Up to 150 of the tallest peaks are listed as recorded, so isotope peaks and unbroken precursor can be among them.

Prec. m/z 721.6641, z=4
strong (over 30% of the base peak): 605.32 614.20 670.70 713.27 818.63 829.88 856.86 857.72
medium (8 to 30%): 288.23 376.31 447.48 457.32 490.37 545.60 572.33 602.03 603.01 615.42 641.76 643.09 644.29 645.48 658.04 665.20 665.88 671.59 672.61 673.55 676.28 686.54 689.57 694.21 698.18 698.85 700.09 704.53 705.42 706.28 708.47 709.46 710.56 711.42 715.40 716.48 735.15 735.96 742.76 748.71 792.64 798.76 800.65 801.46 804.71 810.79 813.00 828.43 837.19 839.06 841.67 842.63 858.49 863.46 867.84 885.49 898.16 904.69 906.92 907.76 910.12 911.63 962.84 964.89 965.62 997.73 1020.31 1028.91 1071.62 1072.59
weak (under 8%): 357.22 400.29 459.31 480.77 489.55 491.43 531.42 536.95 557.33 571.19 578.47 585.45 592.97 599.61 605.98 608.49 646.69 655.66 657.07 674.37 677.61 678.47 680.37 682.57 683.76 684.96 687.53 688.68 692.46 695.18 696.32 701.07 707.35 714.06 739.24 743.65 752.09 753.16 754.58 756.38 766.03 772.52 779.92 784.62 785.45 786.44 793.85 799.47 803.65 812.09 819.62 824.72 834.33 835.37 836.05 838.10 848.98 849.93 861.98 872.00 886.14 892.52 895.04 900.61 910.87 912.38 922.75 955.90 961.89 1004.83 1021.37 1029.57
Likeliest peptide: [+229.1629]-AMVLALQDVNMEHLENLK[+229.1629]K[+229.1629]
Confidence in the match: 99%
Modified residues: a TMT 6/10/11-plex tag on the N-terminus, a TMT 6/10/11-plex tag on K18 and a TMT 6/10/11-plex tag on K19 | Intensity explained: 16% | Precursor neutral mass: 2882.627 Da | Residues the ladder does not order: A1-L4, Q7-D8, L14-K18
Assigned peaks: [(376.31, "y1"), (670.70, "y7^2"), (800.65, "y9^2"), (857.72, "y10^2"), (906.92, "y11^2"), (605.32, "y11^3"), (644.29, "b4"), (715.40, "b5"), (828.43, "b6"), (643.09, "b10^2"), (708.47, "b11^2"), (841.67, "b13^2"), (898.16, "b14^2 or y11-H2O^2"), (1071.62, "b8 or y5-H2O"), (645.48, "b4 M+1"), (716.48, "b5 M+1")]

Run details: Species: Homo sapiens. Protease: trypsin. MS2 spectra: CID, acquired on Orbitrap Fusion Lumos. MS2 resolution: low (0.5 m/z tolerance).